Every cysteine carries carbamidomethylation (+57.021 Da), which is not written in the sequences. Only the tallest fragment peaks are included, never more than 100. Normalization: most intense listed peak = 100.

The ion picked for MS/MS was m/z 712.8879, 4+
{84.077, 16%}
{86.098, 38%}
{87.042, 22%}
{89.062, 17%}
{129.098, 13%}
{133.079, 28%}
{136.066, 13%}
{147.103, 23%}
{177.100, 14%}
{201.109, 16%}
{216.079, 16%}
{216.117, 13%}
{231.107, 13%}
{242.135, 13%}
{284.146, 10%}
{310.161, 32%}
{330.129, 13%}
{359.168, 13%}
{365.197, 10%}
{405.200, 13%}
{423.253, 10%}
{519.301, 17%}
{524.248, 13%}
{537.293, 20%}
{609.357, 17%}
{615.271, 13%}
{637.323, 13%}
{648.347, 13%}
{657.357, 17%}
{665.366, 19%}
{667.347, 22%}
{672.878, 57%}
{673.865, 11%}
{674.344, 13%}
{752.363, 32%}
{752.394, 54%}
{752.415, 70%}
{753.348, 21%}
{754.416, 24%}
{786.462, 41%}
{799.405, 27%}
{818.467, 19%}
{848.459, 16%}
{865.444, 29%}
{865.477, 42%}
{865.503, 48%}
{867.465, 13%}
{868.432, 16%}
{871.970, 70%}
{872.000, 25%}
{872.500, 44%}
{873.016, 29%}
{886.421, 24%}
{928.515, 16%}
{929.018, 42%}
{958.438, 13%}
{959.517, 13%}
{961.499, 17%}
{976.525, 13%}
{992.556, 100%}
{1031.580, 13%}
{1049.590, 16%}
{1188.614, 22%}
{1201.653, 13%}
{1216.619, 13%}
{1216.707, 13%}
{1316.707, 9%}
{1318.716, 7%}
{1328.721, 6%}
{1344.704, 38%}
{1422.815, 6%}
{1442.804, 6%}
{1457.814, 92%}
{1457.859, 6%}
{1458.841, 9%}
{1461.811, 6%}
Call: KGIQDLERLYQLLGDLQISQNLYK
ID confidence: 90%
Modified residues: none
Calculated mass: 2847.5494 Da
Mass error: -9.5 ppm
Matched intensity: 35%
Backbone bonds with an ion: 9 of 23
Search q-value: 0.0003
Protein: Histidine--tRNA ligase (hisS, P56455)
Observed mass: 2847.522 Da
Residues whose order the peaks leave open: K1-Q11, L13-D15, L22-K24
Assignments: 86.098 = imm L/I, 423.253 = y3, 537.293 = y4, 648.347 = y5-NH3, 665.366 = y5, 672.878 = b11++, 752.394 = y6, 848.459 = y7-NH3, 865.477 = y7, 871.970 = b15++, 928.515 = b16++, 976.525 = y8-NH3, 992.556 = b17++, 1344.704 = b11, 1457.814 = b12

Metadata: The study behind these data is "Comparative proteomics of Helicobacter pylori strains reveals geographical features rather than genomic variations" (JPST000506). Experimental condition: organism: Helicobacter pylori. Digestion was done with trypsin.